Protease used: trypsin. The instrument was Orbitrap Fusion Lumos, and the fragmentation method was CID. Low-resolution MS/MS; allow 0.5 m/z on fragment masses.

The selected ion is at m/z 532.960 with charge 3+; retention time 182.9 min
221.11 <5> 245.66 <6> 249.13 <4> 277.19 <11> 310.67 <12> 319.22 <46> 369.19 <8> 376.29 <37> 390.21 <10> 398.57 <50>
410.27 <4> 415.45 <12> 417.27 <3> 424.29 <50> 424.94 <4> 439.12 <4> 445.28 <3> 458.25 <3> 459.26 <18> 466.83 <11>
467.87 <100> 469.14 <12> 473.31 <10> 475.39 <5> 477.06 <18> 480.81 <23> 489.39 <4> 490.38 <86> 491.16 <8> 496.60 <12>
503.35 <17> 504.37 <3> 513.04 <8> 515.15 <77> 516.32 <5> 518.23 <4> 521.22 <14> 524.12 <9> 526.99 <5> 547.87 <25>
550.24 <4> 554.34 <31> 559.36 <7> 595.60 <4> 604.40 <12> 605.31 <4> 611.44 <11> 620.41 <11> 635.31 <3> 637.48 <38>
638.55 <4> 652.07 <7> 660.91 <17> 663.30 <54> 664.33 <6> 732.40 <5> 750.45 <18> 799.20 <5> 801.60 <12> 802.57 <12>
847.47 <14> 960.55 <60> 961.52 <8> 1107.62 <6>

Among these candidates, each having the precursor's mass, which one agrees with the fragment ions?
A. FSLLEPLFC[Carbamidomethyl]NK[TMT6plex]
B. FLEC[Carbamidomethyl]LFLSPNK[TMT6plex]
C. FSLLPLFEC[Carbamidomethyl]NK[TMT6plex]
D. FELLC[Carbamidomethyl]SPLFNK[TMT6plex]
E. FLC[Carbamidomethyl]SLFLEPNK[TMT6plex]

Which one? D, FELLC[Carbamidomethyl]SPLFNK[TMT6plex].

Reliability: 99%
Marked peaks:
249.13 a2
277.19 b2
319.22 y3^2
376.29 y1
390.21 b3
415.45 b7-H2O^2 or y5-H2O^2
424.29 y5^2 or b7^2
467.87 y6^2
473.31 y2-NH3
475.39 a4
480.81 b8^2
490.38 y2
503.35 b4
504.37 b4 iso1
547.87 y7^2
554.34 b9^2
604.40 y8^2
611.44 b10^2
620.41 y3-NH3
637.48 y3
638.55 y3 iso1
652.07 y9-H2O^2
660.91 y9^2
663.30 b5
664.33 b5 iso1
732.40 b6-H2O
750.45 b6 or y4
847.47 b7
960.55 b8
961.52 b8 iso1
1107.62 b9